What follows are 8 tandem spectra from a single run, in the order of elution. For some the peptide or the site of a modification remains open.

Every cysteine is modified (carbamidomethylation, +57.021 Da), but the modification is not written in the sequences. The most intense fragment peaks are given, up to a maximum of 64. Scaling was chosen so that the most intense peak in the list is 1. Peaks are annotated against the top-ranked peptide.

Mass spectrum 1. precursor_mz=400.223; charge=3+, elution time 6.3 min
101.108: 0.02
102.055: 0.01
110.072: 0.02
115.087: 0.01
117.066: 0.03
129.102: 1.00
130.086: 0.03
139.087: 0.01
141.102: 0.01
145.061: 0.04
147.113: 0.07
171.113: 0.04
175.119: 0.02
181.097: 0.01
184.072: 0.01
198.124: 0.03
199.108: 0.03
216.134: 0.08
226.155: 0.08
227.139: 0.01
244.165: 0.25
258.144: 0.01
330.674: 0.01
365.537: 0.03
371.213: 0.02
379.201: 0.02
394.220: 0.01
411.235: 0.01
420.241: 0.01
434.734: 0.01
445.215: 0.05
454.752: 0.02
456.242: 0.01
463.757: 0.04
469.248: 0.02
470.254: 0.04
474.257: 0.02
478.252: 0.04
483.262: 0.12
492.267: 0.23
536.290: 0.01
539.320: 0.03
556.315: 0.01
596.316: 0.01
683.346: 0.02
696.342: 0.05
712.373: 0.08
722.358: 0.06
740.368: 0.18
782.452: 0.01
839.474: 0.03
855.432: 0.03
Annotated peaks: 147.113 y1, 244.165 y2, 539.320 y5, 782.452 y7, 839.474 y8, 420.241 y8 2+, 463.757 y9 2+, 492.267 y10 2+, 556.315 y11 2+, 371.213 y11 3+, 216.134 b2, 330.674 b7 2+, 379.201 b8 2+, 478.252 b10 2+, 129.102 y1-H2O, 130.086 y1-NH3, 226.155 y2-H2O, 227.139 y2-NH3, 411.235 y8-H2O 2+, 454.752 y9-H2O 2+, 483.262 y10-H2O 2+, 198.124 b2-H2O, 199.108 b2-NH3, 740.368 b8-NH3, 469.248 b10-H2O 2+, 394.220 precursor-H2O 3+, 117.066 internal GS-CO, 145.061 internal GS, 101.108 imm. K
Match: SKGSGSRPPTPK
ID confidence: high
Backbone bonds with an ion: 9 of 11 | Protein: Serine/threonine-protein kinase VRK3 (VRK3, Q8IV63)

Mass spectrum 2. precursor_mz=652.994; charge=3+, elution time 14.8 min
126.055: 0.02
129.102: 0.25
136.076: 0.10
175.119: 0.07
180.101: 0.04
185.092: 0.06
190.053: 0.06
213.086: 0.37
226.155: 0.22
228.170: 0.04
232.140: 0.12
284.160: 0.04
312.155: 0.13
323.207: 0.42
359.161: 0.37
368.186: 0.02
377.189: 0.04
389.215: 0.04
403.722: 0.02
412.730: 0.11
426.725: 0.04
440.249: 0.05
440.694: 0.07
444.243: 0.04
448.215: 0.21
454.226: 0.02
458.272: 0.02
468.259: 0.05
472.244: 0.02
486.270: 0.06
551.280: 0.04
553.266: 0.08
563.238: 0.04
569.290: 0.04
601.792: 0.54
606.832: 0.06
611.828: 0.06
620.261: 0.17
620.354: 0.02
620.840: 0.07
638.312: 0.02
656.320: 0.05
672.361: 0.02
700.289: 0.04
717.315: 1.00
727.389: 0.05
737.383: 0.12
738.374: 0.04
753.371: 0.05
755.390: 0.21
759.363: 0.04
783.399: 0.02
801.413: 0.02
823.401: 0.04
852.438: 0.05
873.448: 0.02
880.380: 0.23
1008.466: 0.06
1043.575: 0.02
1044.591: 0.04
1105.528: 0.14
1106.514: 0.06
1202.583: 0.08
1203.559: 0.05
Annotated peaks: 175.119 y1, 232.140 y2, 448.215 y4, 563.238 y5, 620.261 y6, 717.315 y7, 359.161 y7 2+, 880.380 y8, 440.694 y8 2+, 1008.466 y9, 1105.528 y10, 553.266 y10 2+, 1202.583 y11, 601.792 y11 2+, 759.363 y14 2+, 823.401 y15 2+, 213.086 b2, 312.155 b3, 440.249 b4, 569.290 b5, 656.320 b6, 755.390 b7, 852.438 b8, 426.725 b8 2+, 620.840 b11 2+, 700.289 y7-NH3, 551.280 b5-H2O, 638.312 b6-H2O, 737.383 b7-H2O, 738.374 b7-NH3, 611.828 b11-H2O 2+, 185.092 a2, 284.160 a3, 226.155 internal PK, 228.170 internal VK, 323.207 internal PPK, 389.215 internal PKY, 444.243 internal VKES, 486.270 internal PPKY, 136.076 imm. Y
Match: PDVKESVPPKYPGDSEGR
ID confidence: high
Backbone bonds with an ion: 15 of 17 | Protein: T-complex protein 11 homolog (TCP11, Q8WWU5)

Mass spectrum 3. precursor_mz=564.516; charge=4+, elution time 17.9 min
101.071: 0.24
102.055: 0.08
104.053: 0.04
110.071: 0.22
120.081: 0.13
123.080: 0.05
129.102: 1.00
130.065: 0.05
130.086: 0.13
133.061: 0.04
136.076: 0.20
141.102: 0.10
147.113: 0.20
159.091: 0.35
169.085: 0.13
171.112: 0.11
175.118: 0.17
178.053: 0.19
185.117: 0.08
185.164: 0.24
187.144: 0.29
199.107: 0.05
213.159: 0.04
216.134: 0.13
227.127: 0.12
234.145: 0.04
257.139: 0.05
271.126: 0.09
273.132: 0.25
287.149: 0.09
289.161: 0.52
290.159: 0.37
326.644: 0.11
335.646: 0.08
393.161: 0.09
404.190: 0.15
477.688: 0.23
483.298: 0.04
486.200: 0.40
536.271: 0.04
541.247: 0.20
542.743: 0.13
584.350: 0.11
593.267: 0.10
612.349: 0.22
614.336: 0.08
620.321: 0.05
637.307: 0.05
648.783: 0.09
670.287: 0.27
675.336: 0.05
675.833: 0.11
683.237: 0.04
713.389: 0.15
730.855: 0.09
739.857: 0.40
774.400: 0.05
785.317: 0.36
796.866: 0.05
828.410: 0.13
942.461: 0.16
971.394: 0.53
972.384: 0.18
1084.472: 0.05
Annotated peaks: 175.118 y1, 289.161 y2, 404.190 y3, 541.247 y4, 271.126 y4 2+, 670.287 y5, 335.646 y5 2+, 785.317 y6, 393.161 y6 2+, 971.394 y7, 486.200 y7 2+, 1084.472 y8, 542.743 y8 2+, 593.267 y9 2+, 213.159 b2, 483.298 b4, 612.349 b5, 713.389 b6, 828.410 b7, 942.461 b8, 326.644 y5-H2O 2+, 477.688 y7-NH3 2+, 648.783 y10-NH3 2+, 185.164 a2, 584.350 a5, 101.071 imm. Q, 102.055 imm. E, 110.071 imm. H, 159.091 imm. W
Match: VLRNETN[+0.9840]NQTIWDEHDNR
ID confidence: medium
Lower-ranked matches: VLRNETNN[+0.9840]QTIWDEHDNR (very low)
The doubt is over which residue is modified.
Protein: Tektin-2 (TEKT2, Q9UIF3)

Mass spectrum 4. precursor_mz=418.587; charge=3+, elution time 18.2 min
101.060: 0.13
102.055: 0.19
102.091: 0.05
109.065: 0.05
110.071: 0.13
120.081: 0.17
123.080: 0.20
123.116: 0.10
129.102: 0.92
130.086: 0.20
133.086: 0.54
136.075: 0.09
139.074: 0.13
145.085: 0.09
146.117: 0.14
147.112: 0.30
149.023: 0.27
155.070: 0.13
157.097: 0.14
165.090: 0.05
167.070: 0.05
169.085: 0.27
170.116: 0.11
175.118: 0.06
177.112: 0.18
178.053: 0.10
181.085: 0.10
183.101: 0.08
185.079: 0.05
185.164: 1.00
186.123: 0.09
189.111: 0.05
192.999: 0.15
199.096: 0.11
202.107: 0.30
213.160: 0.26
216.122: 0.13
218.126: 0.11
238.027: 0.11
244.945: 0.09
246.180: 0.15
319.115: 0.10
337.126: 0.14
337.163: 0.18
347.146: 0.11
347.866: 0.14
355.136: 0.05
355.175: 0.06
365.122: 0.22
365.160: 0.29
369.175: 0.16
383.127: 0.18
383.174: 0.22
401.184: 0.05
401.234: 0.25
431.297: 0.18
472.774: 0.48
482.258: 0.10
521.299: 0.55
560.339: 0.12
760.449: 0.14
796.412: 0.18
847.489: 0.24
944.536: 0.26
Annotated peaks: 147.112 y1, 246.180 y2, 431.297 y4, 560.339 y5, 760.449 y7, 847.489 y8, 944.536 y9, 472.774 y9 2+, 521.299 y10 2+, 347.866 y10 3+, 213.160 b2, 129.102 y1-H2O, 130.086 y1-NH3, 185.164 a2, 369.175 internal PPSS, 482.258 internal PPSSL, 102.055 imm. E
Match: VLPPSSLEGKVK
ID confidence: high
Backbone bonds with an ion: 8 of 11 | Protein: T-complex protein 11 homolog (TCP11, Q8WWU5)

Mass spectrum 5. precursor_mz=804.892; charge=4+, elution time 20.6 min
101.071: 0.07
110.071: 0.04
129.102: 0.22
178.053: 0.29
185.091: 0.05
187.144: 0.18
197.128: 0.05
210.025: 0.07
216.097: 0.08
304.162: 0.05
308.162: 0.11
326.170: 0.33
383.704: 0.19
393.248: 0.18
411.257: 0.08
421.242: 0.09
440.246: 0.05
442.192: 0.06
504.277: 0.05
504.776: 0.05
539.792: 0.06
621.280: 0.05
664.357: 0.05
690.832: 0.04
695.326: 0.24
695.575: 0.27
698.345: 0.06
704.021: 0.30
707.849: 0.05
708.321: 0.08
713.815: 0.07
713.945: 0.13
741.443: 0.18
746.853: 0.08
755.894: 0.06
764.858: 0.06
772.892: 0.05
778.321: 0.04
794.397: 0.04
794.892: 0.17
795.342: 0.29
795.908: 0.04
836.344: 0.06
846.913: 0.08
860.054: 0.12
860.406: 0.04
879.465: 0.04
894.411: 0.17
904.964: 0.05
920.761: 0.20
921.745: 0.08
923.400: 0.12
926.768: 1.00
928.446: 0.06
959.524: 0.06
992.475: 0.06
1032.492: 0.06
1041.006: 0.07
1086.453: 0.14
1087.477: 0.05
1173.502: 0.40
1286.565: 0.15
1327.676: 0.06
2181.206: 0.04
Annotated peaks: 304.162 y2, 621.280 y5, 708.321 y6, 795.342 y7, 923.400 y8, 1086.453 y9, 1173.502 y10, 1286.565 y11, 707.849 y12 2+, 764.858 y13 2+, 928.446 y16 2+, 894.411 y23 3+, 926.768 y24 3+, 326.170 b3, 778.321 y7-NH3, 308.162 b3-H2O, 421.242 b4-H2O, 197.128 a2, 185.091 internal PS, 216.097 internal SQ, 442.192 internal PSQE, 101.071 imm. Q, 110.071 imm. H
Match: [-17.0265]-QITIPSQEQEHSQKANKISYQSSSTEER
ID confidence: high
Backbone bonds with an ion: 14 of 27 | Protein: Semenogelin-1 (SEMG1, P04279)

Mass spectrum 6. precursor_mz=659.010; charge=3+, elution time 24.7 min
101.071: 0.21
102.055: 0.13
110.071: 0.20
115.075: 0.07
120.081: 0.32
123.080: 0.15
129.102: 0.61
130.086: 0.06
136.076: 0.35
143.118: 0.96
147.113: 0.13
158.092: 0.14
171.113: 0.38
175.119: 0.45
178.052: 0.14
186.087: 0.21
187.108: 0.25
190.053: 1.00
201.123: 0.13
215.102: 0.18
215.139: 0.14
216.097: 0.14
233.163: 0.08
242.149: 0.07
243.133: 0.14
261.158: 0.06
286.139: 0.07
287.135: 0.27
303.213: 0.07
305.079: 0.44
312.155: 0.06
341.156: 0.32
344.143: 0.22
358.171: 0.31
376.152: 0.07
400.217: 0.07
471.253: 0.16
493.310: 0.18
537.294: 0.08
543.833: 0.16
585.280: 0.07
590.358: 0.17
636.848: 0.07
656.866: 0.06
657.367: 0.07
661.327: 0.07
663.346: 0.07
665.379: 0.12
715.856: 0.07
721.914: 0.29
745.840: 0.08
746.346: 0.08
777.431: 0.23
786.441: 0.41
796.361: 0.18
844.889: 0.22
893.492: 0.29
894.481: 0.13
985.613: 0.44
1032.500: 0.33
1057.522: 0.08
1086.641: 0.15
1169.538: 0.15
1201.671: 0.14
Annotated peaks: 175.119 y1, 303.213 y2, 590.358 y5, 985.613 y9, 493.310 y9 2+, 543.833 y10 2+, 665.379 y12 2+, 721.914 y13 2+, 786.441 y14 2+, 893.492 y16 2+, 190.053 b1, 305.079 b2, 158.092 y1-NH3, 656.866 y12-NH3 2+, 777.431 y14-H2O 2+, 376.152 a3, 344.143 internal DVE, 101.071 imm. Q, 102.055 imm. E, 657.367 y12-NH3 2+ iso1
Match: [+42.0106]-M[+15.9949]DVEIQDTPGKISISKR
ID confidence: high
Backbone bonds with an ion: 10 of 16 | Protein: Protein SPMIP7 (SPMIP7, A4D263)

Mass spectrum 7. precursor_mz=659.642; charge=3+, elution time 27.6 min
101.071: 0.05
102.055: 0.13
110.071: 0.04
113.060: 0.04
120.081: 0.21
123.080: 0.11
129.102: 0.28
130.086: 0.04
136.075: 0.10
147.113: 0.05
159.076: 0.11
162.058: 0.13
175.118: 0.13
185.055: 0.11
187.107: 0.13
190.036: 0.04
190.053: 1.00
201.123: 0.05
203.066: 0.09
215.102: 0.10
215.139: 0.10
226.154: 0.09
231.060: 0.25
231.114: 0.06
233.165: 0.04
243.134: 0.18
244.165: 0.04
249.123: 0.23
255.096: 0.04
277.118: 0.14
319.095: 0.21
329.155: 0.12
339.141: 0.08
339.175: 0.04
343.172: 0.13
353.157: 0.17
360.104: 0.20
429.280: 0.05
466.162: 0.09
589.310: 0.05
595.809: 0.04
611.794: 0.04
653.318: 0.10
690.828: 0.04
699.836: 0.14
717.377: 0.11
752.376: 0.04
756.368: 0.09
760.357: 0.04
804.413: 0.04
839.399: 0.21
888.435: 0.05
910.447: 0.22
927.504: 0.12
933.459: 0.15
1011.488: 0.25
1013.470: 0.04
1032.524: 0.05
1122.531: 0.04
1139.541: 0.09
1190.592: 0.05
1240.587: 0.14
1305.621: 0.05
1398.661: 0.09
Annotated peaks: 147.113 y1, 429.280 y4, 589.310 y5, 752.376 y6, 839.399 y7, 910.447 y8, 1011.488 y9, 1139.541 y10, 1240.587 y11, 1398.661 y13, 699.836 y13 2+, 756.368 y14 2+, 190.053 b1, 319.095 b2, 466.162 b3, 129.102 y1-H2O, 130.086 y1-NH3, 1122.531 y10-NH3, 611.794 y11-H2O 2+, 690.828 y13-H2O 2+, 255.096 b2-CH4SO, 162.058 a1, 159.076 internal GT, 226.154 internal PK, 249.123 internal EF-CO, 277.118 internal EF, 101.071 imm. Q, 102.055 imm. E, 120.081 imm. F, 136.075 imm. Y
Match: [+42.0106]-M[+15.9949]EFLGTTQTASYCGPKK
ID confidence: high
Backbone bonds with an ion: 13 of 16 | Protein: Tektin-5 (TEKT5, Q96M29)

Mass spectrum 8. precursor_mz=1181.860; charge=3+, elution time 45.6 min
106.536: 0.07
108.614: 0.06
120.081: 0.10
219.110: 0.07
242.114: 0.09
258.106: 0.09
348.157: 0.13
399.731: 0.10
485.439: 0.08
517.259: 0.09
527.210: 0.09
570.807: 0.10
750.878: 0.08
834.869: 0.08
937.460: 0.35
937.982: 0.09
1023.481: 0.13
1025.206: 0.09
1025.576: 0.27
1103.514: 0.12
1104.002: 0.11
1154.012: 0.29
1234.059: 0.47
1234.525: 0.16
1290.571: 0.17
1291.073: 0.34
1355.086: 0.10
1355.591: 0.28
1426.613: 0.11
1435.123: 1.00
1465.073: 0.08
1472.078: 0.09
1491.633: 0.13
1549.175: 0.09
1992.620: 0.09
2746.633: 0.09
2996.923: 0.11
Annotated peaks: 399.731 y6 2+, 1025.576 y8, 570.807 y9 2+, 750.878 y12 2+, 937.460 y15 2+, 1023.481 y17 2+, 1103.514 y18 2+, 1154.012 y19 2+, 1234.059 y20 2+, 1290.571 y21 2+, 1355.086 y22 2+, 1435.123 y23 2+, 1491.633 y24 2+, 1426.613 y23-NH3 2+, 242.114 b3-H2O, 258.106 internal EQ, 1291.073 y21 2+ iso1, 1355.591 y22 2+ iso1
Match: ASTSTNICELCTCGDEMLSCIDLNPEQRLR
ID confidence: fairly high
Backbone bonds with an ion: 13 of 29

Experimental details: Sample source (organism): Homo sapiens. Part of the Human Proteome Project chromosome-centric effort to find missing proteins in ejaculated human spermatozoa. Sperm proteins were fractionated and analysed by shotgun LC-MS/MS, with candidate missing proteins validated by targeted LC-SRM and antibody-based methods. The sample: material: ejaculated spermatozoa. Proteins were digested with trypsin. Precursor fragmentation: HCD.